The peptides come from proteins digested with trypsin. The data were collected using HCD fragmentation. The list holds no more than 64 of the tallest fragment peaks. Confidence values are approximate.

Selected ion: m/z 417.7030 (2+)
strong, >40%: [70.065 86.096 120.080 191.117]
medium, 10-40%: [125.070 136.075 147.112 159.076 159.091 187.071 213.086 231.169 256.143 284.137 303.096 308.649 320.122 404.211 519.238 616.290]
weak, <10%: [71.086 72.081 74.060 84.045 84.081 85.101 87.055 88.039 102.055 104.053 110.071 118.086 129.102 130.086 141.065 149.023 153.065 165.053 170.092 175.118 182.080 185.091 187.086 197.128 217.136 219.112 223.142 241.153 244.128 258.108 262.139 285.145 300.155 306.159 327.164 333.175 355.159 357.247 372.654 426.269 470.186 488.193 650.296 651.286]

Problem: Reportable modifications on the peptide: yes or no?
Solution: No, nothing to report.

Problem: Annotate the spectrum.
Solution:
Imm-P 70.065
Imm-K-NH3 84.081
Imm-D 88.039
Imm-F 120.080
y1-H2O 129.102
y1-NH3 130.086
y1 147.112
DA-CO internal 159.076
PD-CO internal 185.091
DA internal 187.071
a2 191.117
PD internal 213.086
b2 219.112
y2-H2O 244.128
DAA internal 258.108
y2 262.139
y6^2 308.649
y3 333.175
PDAA internal 355.159
y4 404.211
PDAAD internal 470.186
y5 519.238
y6 616.290

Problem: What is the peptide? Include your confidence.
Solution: AFPDAADK [99%]